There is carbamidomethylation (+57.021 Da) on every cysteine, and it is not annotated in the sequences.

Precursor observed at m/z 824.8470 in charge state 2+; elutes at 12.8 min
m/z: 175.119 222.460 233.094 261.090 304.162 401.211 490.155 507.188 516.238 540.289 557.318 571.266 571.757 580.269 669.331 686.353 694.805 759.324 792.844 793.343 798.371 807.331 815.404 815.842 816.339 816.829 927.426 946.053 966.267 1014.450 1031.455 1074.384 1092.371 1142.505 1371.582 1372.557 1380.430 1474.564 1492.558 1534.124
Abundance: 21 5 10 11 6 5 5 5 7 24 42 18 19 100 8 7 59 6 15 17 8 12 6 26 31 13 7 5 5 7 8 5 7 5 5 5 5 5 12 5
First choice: MEGGDQSEEEPRER
Chance of being right: 99%
Elemental formula: C63H101N21O29S | Neutral mass: 1647.679 Da
Peak labels: 175.119 [y1], 233.094 [a2], 261.090 [b2], 304.162 [y2], 490.155 [b5], 516.238 [y8++], 540.289 [y4-NH3], 557.318 [y4], 571.266 [y9-H2O++], 571.757 [y9-NH3++], 580.269 [y9++], 669.331 [y5-NH3], 686.353 [y5], 694.805 [y12++], 759.324 [y13++], 798.371 [y6-NH3], 815.404 [y6], 815.842 [parent-H2O++], 816.339 [parent-NH3++], 927.426 [y7-NH3], 1014.450 [y8-NH3], 1031.455 [y8], 1074.384 [b10-H2O], 1092.371 [b10], 1142.505 [y9-NH3], 1371.582 [y12-NH3], 1474.564 [b13]

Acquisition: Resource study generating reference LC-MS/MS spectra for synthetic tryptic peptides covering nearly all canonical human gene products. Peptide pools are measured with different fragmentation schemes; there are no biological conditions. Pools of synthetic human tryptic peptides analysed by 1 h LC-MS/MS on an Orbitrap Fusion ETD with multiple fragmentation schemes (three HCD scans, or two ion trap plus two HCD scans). Sample details: run type: standard. The experiment used HCD for fragmentation. Origin: chemical peptide synthesis.